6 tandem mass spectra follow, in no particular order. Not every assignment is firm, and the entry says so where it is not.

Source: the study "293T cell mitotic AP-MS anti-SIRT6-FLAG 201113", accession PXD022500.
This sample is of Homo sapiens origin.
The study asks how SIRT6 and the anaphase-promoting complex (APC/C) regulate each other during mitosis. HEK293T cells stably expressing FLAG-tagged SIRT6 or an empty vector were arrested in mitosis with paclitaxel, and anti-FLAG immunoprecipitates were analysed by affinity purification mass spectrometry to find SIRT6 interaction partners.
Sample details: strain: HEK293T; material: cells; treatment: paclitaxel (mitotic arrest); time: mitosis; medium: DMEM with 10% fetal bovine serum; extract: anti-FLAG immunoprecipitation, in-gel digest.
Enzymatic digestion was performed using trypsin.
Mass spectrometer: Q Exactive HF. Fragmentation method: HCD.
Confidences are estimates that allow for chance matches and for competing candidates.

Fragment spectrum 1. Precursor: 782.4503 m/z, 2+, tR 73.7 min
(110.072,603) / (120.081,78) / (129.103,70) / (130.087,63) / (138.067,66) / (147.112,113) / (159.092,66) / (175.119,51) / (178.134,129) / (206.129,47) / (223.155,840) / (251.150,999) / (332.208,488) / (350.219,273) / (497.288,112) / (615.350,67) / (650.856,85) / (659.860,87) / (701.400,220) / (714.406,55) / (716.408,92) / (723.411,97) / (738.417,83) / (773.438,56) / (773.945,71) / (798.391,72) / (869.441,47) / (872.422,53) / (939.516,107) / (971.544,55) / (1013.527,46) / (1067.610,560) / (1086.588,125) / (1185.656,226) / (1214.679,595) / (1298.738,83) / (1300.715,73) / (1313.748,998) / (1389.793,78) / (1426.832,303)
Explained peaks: 147.112 (y1), 1067.610 (y9), 1214.679 (y10), 1313.748 (y11), 1426.832 (y12), 251.150 (b2), 350.219 (b3), 497.288 (b4), 659.860 (b11^2), 129.103 (y1-18), 130.087 (y1-17), 332.208 (b3-18), 1300.715 (b11-18), 650.856 (b11-18^2), 223.155 (a2), 773.438 (precursor-18^2), 110.072 (H immonium), 120.081 (F immonium), 773.945 (precursor-18^2 iso1)
Interpretation: HLVFPLLEFLSVK, carrying a sodium ion in place of a proton (+21.982 Da) at an undetermined site [probable, 90%]

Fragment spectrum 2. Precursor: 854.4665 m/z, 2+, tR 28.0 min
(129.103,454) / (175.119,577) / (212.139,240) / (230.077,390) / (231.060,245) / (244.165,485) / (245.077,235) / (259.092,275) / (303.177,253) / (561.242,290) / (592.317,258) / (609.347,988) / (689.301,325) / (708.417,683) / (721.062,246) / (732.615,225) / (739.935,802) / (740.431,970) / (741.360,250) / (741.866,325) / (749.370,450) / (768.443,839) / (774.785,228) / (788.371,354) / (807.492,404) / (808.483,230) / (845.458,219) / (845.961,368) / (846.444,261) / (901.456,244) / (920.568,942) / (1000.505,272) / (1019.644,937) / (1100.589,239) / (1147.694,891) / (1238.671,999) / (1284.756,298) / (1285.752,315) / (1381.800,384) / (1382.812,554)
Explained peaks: 175.119 (y1), 609.347 (y5), 708.417 (y6), 807.492 (y7), 920.568 (y8), 1019.644 (y9), 1147.694 (y10), 1284.756 (y11), 1381.800 (y12), 739.935 (y13^2), 768.443 (y14^2), 230.077 (b2), 561.242 (b5), 689.301 (b6), 788.371 (b7), 901.456 (b8), 592.317 (y5-17), 845.458 (precursor-18^2), 845.961 (precursor-17^2), 740.431 (y13^2 iso1), 1285.752 (y11 iso1), 1382.812 (y12 iso1)
Interpretation: [Carbamidomethyl]-DGPPHQVLVVPLHSR [likely, 75%]; alternatively D[Carbamidomethyl]GPPHQVLVVPLHSR [unlikely, 10%]

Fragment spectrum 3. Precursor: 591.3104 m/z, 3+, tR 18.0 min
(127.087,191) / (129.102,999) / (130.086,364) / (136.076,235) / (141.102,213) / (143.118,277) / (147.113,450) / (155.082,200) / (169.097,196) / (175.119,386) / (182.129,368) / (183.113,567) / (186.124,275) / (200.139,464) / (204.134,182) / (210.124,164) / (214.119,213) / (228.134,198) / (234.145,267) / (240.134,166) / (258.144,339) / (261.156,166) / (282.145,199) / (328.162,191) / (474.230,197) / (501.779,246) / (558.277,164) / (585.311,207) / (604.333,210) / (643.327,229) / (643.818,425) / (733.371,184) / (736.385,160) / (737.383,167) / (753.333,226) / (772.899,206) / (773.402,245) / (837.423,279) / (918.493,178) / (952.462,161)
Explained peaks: 147.113 (y1), 604.333 (y5), 733.371 (y6), 918.493 (y7), 737.383 (y12^2), 772.899 (y13^2), 228.134 (b2), 129.102 (y1-18), 130.086 (y1-17), 258.144 (y2-18), 643.327 (y10-18^2), 643.818 (y10-17^2), 210.124 (b2-18), 282.145 (b3-17), 200.139 (a2), 585.311 (precursor-18^3), 773.402 (y13^2 iso1)
Interpretation: QVAGLQQEK[Carbamidomethyl]ESLQEK [possible, 40%]

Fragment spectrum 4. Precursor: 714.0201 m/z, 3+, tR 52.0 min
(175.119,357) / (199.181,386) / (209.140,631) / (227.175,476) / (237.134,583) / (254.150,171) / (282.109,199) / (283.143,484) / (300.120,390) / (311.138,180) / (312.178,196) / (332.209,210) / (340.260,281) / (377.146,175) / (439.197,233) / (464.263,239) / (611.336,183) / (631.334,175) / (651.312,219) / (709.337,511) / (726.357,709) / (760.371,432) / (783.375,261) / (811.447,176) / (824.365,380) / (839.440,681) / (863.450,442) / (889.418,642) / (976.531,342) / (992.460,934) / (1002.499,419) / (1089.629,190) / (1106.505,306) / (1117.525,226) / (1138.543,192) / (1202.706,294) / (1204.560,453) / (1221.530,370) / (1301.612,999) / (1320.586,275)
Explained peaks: 175.119 (y1), 631.334 (y4), 760.371 (y5), 889.418 (y6), 1002.499 (y7), 1117.525 (y8), 1204.560 (y9), 1301.612 (y10), 651.312 (y10^2), 237.134 (b2), 464.263 (b4), 611.336 (b5), 726.357 (b6), 839.440 (b7), 1138.543 (b10), 332.209 (b3-18), 709.337 (b6-17), 209.140 (a2), 811.447 (a7), 282.109 (int(PSD-18)), 300.120 (int(PSD)), 377.146 (int(NFD))
Interpretation: HVINFDLPSDIEEYVH[Carbamidomethyl]R [unlikely, 30%]; alternatively HVINFDLPSDIEE[Carbamidomethyl]YVHR [unlikely, 10%]

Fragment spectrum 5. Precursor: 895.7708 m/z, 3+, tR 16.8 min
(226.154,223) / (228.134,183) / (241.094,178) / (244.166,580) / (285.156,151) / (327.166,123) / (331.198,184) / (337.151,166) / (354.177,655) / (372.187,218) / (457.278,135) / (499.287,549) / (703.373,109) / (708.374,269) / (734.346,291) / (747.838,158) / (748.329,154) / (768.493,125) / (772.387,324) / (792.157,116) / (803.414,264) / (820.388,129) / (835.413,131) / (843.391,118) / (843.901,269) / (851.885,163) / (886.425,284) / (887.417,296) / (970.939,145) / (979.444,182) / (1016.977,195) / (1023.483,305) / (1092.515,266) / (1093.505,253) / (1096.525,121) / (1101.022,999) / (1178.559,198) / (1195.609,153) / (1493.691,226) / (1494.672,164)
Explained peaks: 244.166 (y2), 331.198 (y3), 499.287 (y5), 772.387 (y8), 886.425 (y9), 1023.483 (y10), 1493.691 (y14), 1016.977 (y19^2), 1101.022 (y21^2), 228.134 (b2), 285.156 (b3), 372.187 (b4), 226.154 (y2-18), 1092.515 (y21-17^2), 354.177 (b4-18)
Interpretation: INGSIPAGPKQEPC[Propionamide]AQHNGSEPASPK [unlikely, 35%]

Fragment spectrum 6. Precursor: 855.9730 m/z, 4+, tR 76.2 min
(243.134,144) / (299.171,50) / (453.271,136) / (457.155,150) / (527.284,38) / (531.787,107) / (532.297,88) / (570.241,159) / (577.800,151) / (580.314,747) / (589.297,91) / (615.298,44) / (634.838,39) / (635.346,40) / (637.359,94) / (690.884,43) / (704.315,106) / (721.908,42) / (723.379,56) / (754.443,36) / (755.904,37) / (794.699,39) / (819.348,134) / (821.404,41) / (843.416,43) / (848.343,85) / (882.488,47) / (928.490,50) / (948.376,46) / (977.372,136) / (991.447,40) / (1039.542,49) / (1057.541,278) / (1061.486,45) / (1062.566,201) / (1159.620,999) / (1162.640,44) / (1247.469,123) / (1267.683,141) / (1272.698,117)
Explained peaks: 723.379 (y6), 1062.566 (y9), 531.787 (y9^2), 1159.620 (y10), 580.314 (y10^2), 1272.698 (y11), 721.908 (y13^2), 928.490 (b8), 1057.541 (b9), 577.800 (b10^2), 1267.683 (b11), 690.884 (b12^2), 243.134 (int(EL)), 299.171 (int(QGI)), 453.271 (int(LEPL))
Interpretation: LTEVKDELEPLLELVEQGIIPPGK[Carbamidomethyl]GSQYLR [unlikely, 35%]